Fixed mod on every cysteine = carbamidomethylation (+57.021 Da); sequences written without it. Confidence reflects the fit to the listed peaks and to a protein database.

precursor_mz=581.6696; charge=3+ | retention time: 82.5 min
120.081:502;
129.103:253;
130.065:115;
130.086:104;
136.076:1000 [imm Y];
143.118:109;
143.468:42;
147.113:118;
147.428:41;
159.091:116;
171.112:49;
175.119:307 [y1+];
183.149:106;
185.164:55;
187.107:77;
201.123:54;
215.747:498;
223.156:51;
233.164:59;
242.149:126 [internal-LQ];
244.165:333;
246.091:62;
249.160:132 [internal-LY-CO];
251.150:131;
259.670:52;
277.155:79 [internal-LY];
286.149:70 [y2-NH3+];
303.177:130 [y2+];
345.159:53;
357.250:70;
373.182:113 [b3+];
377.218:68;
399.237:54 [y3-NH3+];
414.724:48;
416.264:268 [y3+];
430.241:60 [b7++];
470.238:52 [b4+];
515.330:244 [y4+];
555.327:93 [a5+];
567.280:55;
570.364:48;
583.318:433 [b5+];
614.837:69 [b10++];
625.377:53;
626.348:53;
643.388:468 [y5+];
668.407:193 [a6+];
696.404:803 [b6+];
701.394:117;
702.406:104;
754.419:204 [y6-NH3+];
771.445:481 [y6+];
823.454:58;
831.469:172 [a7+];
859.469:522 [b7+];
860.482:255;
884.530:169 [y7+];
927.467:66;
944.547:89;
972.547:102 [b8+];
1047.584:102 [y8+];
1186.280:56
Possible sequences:
1. RSEPILYLQQVLQR (very strong)
Modified residues: none
Formula: C78H131N23O22
Error: +1.8 ppm
Matched intensity: 61%
Backbone bonds with an ion: 11 of 13
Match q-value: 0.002
Order taken from the database: R1-E3

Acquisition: Digestion of the proteins employed trypsin. Acquisition: HCD on Q Exactive HF-X.